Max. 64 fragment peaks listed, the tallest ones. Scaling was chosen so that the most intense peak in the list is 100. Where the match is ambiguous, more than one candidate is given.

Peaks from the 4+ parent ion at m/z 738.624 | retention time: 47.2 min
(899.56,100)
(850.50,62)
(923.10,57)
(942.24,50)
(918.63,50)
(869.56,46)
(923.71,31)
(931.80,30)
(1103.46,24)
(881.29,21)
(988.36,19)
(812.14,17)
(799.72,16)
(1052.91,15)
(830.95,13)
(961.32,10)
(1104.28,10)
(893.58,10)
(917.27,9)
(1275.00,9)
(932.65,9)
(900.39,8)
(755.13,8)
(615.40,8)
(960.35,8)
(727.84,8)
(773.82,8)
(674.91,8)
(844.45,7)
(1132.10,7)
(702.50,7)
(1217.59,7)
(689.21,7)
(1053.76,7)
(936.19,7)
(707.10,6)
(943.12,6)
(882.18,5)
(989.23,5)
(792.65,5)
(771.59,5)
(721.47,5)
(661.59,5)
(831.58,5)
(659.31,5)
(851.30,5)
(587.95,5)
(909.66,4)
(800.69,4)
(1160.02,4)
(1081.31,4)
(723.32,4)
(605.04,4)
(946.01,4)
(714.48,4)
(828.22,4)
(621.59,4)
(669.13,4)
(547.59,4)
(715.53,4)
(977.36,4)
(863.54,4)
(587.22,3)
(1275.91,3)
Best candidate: [Carbamidomethyl]-AGAFDDLTELTYLYLDHNKVTELPR, 0.45 or AGAFD[Carbamidomethyl]DLTELTYLYLDHNKVTELPR, 0.15 or AGAFDD[Carbamidomethyl]LTELTYLYLDHNKVTELPR, 0.10
The fragments leave the site open.
Peak identities for the first candidate:
- y22^3+, 899.56
- y21^3+, 850.50
- y23^3+, 923.10
- y24^3+, 942.24
- y15^2+, 931.80
- y18^2+, 1103.46
- y14^2+, 881.29
- y16^2+, 988.36
- y20^3+, 812.14
- y13^2+, 799.72
- y17^2+, 1052.91
- y21^2+ or b22-H2O^2+, 1275.00
- y5, 615.40
- y6, 714.48
- b9, 977.36

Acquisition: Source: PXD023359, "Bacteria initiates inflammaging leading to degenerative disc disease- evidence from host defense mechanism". Sample species: Homo sapiens. Digested with trypsin. Instrument: LTQ Orbitrap Velos, CID. Fragment tolerance: 0.5 m/z.